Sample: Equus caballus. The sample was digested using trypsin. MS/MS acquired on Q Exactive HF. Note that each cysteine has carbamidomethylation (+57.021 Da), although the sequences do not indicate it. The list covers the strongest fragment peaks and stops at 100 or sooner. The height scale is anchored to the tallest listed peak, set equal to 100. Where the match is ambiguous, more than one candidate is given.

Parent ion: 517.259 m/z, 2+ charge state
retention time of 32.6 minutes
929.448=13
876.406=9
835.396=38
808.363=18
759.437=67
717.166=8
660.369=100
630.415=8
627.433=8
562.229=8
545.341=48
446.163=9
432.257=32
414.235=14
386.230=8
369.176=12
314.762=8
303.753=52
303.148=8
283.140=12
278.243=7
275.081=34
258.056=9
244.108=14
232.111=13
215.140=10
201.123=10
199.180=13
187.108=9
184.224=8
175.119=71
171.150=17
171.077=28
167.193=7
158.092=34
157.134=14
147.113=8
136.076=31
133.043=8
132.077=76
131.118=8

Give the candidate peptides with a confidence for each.
NCVDITGVR (firm)

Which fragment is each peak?
133.043 (immonium C(cam)), 158.092 (y1-NH3), 175.119 (y1), 215.140 (int. IT), 258.056 (b2-NH3), 275.081 (b2), 432.257 (y4), 545.341 (y5), 660.369 (y6), 759.437 (y7)